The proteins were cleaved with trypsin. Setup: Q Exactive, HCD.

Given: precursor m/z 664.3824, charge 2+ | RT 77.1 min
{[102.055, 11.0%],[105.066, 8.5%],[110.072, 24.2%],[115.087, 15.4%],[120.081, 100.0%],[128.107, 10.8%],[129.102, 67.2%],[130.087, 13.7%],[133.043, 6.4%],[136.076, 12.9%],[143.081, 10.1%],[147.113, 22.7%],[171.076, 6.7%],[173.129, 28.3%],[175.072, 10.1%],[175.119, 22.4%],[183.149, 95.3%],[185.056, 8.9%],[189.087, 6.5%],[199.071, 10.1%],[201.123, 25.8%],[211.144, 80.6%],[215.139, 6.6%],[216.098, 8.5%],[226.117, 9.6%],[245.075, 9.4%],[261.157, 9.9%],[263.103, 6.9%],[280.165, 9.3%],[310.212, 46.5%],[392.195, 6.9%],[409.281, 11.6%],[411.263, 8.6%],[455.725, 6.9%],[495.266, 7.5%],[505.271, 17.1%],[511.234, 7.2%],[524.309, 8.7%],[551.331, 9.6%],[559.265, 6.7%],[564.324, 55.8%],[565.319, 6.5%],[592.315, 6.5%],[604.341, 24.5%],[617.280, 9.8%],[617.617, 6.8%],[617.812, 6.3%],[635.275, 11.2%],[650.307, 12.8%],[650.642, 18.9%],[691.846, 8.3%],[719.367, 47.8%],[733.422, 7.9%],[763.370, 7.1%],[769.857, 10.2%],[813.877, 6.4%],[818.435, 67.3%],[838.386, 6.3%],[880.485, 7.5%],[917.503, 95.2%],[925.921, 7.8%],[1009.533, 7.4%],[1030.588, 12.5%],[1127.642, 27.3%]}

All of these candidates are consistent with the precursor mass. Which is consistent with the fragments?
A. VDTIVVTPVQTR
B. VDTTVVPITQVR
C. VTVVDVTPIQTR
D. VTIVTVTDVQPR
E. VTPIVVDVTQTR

Best fit: E

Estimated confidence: 0.99
Labelled peaks:
175.119: y1
505.271: y4
604.341: y5
719.367: y6
818.435: y7
917.503: y8
1030.588: y9
1127.642: y10
564.324: y10²⁺
201.123: b2
411.263: b4
280.165: b3-H2O
173.129: a2
310.212: internal PIV
409.281: internal PIVV
524.309: internal PIVVD